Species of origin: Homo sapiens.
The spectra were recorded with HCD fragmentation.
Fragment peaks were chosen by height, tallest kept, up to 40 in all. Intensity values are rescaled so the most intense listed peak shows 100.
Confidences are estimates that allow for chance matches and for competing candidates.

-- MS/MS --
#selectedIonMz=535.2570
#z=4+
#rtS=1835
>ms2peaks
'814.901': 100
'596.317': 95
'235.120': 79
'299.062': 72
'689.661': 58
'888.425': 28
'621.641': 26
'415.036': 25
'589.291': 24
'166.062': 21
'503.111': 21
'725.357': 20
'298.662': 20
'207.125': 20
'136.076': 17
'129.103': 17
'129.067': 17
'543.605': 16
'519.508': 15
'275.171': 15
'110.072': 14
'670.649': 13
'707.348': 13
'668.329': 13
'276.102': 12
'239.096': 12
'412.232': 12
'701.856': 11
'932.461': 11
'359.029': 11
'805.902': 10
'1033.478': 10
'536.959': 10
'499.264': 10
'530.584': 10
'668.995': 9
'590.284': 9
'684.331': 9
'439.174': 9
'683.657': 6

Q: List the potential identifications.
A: AGM[Oxidation]PHPETGKDLYEPSHGAK, probability 0.99

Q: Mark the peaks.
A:
275.171,y3 +GAK
412.232,y4 +H
499.264,y5 +S
596.317,y6 +P
298.662,y6++
725.357,y7 +E
888.425,y8 +Y
701.856,y13++
814.901,y15++ +PE
543.605,y15+++
589.291,y16+++ +H
621.641,y17+++ +P
670.649,y18+++ +M[Oxidation]
689.661,y19+++ +G
129.067,b2 +AG
276.102,b3 +M[Oxidation]
129.103,y1-H2O
707.348,y7-H2O
805.902,y15-H2O++
207.125,internal PH-CO
235.120,internal PH
439.174,internal GM[Oxidation]PH
110.072,immonium H
136.076,immonium Y

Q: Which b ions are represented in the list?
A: b2 and b3.